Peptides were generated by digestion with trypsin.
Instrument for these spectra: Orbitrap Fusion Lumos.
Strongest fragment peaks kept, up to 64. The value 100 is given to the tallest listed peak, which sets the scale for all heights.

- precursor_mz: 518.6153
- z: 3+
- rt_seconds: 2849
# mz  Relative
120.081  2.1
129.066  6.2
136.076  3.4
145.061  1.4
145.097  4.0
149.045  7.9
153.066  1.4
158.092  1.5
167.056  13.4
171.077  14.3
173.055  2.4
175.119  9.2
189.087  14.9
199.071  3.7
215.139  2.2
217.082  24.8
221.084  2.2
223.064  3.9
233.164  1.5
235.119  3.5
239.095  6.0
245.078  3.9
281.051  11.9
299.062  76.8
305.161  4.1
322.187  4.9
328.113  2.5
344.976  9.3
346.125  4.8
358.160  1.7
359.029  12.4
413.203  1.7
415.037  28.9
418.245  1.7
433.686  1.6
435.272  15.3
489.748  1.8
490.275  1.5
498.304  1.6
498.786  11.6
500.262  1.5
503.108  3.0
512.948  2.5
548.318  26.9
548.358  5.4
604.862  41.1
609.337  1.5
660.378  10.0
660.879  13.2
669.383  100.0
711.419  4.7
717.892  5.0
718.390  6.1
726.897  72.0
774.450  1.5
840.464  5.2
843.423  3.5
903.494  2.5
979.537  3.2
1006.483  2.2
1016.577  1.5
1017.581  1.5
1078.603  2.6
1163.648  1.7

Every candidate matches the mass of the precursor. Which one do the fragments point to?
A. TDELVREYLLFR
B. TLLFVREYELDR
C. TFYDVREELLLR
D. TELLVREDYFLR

Result: A, TDELVREYLLFR. Series b and y, matched ions: 15 for A, 3 for B, 2 for C and 3 for D.

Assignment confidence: 0.99
Fragment annotation: 175.119 is y1, 322.187 is y2, 435.272 is y3, 548.358 is y4, 711.419 is y5, 840.464 is y6, 498.786 is y7 2+, 548.318 is y8 2+, 604.862 is y9 2+, 669.383 is y10 2+, 726.897 is y11 2+, 217.082 is b2, 346.125 is b3, 843.423 is b7, 1006.483 is b8, 158.092 is y1-NH3, 305.161 is y2-NH3, 418.245 is y3-NH3, 979.537 is y7-NH3, 490.275 is y7-NH3 2+, 1078.603 is y8-NH3, 660.378 is y10-H2O 2+, 717.892 is y11-H2O 2+, 718.390 is y11-NH3 2+, 199.071 is b2-H2O, 328.113 is b3-H2O, 189.087 is a2, 245.078 is DE internal, 358.160 is DEL internal, 498.304 is ELVR internal, 120.081 is immonium F, 136.076 is immonium Y, 660.879 is y10-H2O 2+ M+1